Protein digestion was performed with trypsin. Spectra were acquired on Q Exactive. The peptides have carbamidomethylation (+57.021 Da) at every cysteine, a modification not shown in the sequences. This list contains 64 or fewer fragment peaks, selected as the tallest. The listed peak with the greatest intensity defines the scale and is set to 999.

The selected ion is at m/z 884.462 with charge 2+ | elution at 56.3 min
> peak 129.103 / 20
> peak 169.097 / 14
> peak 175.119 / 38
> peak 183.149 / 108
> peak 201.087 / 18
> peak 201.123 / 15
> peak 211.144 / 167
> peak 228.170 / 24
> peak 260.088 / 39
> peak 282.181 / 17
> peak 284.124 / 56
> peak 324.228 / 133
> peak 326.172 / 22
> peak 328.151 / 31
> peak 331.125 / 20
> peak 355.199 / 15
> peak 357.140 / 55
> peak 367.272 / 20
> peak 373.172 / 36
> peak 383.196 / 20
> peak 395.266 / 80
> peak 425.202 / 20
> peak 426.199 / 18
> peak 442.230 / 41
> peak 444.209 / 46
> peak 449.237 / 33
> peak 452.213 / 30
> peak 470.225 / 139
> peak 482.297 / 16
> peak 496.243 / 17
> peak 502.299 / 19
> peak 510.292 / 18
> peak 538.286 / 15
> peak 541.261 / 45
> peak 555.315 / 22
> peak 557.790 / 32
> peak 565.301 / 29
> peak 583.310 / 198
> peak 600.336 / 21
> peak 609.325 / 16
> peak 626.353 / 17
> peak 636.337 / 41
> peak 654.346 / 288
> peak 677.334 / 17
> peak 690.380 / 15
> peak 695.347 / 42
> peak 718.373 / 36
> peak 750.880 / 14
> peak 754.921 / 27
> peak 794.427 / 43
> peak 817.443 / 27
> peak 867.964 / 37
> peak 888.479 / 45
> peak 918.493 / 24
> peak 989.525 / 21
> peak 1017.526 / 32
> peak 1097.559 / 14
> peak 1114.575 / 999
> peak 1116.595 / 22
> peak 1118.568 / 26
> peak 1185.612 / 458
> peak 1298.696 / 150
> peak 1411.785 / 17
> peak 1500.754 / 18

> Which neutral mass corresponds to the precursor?
The neutral mass is 1766.909 Da, from (m/z − 1.00728) × 2.

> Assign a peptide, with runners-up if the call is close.
#1 SGDPLLAPEAVSEVVER (99%)

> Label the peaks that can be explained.
169.097,int. AP
175.119,y1
183.149,int. PL-CO
201.087,int. EA
211.144,int. PL
260.088,b3
282.181,int. LAP
324.228,int. PLL
326.172,int. DPL
357.140,b4
383.196,int. GDPL
395.266,int. PLLA
442.230,a5
452.213,b5-H2O
470.225,b5
502.299,y4
555.315,a6
557.790,y10++
565.301,b6-H2O
583.310,b6
626.353,a7
636.337,b7-H2O
654.346,b7
718.373,y6
754.921,y14++
817.443,y7
888.479,y8
1017.526,y9
1097.559,y10-NH3
1114.575,y10
1185.612,y11
1298.696,y12
1411.785,y13

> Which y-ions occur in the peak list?
y1, y4, y6, y7, y8, y9, y10, y11, y12, y13 and y14.

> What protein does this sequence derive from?
hydroxymethylpyrimidine kinase (thiD, A0A6L9JFL6), residues 111 to 127.

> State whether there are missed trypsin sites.
Zero.

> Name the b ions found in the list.
b3, b4, b5, b6 and b7.